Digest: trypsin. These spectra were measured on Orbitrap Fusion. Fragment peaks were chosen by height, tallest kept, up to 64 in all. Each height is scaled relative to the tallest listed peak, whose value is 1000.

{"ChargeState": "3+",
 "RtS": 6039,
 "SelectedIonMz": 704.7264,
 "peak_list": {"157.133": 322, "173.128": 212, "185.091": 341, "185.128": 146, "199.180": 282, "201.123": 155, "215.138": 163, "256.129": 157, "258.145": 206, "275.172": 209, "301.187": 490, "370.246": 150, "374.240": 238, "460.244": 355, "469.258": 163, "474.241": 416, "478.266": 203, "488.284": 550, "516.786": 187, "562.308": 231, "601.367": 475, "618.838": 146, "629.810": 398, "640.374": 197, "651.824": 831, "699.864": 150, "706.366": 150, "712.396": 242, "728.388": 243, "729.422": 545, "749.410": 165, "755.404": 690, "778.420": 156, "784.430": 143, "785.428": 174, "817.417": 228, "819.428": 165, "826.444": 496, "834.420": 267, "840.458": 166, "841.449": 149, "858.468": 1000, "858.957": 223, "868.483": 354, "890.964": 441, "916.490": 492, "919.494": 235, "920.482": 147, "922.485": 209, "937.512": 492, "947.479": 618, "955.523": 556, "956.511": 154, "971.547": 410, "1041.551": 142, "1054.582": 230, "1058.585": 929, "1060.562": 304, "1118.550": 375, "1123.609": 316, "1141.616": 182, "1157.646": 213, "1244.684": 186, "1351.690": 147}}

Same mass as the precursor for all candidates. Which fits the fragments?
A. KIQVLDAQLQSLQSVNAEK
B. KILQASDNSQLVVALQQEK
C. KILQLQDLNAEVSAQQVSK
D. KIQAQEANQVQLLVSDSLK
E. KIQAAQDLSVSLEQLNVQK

(E)

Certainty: 99%
Interpreted peaks: 858.468 is y7; 1058.585 is y9; 755.404 is b7; 955.523 is b9; 488.284 is y4; 729.422 is y6; 937.512 is b9-H2O; 301.187 is y5^2+; 601.367 is y5; 971.547 is y8; 868.483 is b8; 1123.609 is b11-H2O; 728.388 is y13-NH3^2+; 712.396 is y6-NH3; 374.240 is y3; 919.494 is b17^2+; 562.308 is b11-H2O^2+; 1054.582 is b10; 1157.646 is y10; 173.128 is LS-CO internal; 275.172 is y2; 258.145 is y2-NH3; 478.266 is b9^2+; 640.374 is b6; 1244.684 is y11; 1141.616 is b11; 840.458 is y7-H2O; 469.258 is b9-H2O^2+; 201.123 is LS internal; 370.246 is b3; 841.449 is y7-NH3; 1041.551 is y9-NH3